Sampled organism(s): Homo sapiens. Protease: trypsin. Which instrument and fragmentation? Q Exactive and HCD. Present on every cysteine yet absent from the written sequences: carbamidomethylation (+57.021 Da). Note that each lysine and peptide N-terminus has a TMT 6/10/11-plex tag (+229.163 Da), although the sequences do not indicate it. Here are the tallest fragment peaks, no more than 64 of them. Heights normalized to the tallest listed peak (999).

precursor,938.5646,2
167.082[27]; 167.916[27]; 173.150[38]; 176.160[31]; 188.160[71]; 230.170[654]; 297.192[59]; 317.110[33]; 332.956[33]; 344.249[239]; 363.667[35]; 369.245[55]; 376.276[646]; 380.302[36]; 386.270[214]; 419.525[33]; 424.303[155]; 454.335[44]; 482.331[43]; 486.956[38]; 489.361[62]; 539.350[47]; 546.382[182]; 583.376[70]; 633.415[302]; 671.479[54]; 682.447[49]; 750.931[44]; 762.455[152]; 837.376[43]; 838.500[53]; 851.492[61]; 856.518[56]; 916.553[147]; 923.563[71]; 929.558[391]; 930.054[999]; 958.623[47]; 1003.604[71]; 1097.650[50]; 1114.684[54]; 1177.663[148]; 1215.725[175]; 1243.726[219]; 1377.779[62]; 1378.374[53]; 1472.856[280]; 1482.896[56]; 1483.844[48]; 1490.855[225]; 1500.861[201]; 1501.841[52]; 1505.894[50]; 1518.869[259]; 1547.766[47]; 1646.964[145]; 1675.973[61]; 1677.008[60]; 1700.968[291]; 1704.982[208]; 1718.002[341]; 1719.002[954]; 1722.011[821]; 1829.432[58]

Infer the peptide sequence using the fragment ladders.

The neutral mass is 1875.115 Da for the 2+ precursor at m/z 938.5646.

y ladder (C-terminus first), start = water + proton (19.018):
y1 376.276: +357.258 = K(+229.16)
y2 489.361: +113.085 = L/I
y3 546.382: +57.021 = G
y4 633.415: +87.033 = S
y5 762.455: +129.040 = E
y7 1003.604: +241.149 = possibly L/I + Q
y9 1177.663: +174.059 = a gap consistent with S + S
y11 1377.779: +200.116 = possibly L/I + S, or T + V
y12 1490.855: +113.076 = L/I
Final y -> MH+: 385.27 = R with the terminal +229.16

Series: b; read from: N-terminus; start: a proton (1.007):
b1 386.270: +385.263 = R with the terminal +229.16
b? 1114.684: +728.414 = a stretch that the mass alone does not identify
b? 1243.726: +129.042 = E
b? 1500.861: +257.135 = possibly A + W, or R + T
Step from the last b ion to MH+ less water: 357.25 = K(+229.16)

From these steps alone: RL[200.116][174.059][241.149]ESGLK. Mass does not tell L from I, so L stands for either.

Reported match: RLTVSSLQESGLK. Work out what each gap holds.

200.116 Da is TV, whose residues add up to 200.116.
174.059 Da is SS, whose residues add up to 174.064.
241.149 Da is LQ, whose residues add up to 241.143.
Its calculated mass is 1875.120 Da, and the precursor gives 1875.115.

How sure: very strong
Annotated peaks: {"y1": 376.276, "y2": 489.361, "y3": 546.382, "y4": 633.415, "y5": 762.455, "y7": 1003.604, "y9": 1177.663, "y11": 1377.779, "y12": 1490.855, "b1": 386.270, "b8": 1114.684, "b9": 1243.726, "b12": 1500.861, "b12(2+)": 750.931, "y12-18": 1472.856, "b2-17": 482.331, "b3-17": 583.376, "b4-17": 682.447, "b6-17": 856.518, "b8-17": 1097.650, "b12-17": 1483.844, "a9": 1215.725, "precursor-18(2+)": 929.558, "precursor-17(2+)": 930.054, "cleaved tag": 230.170}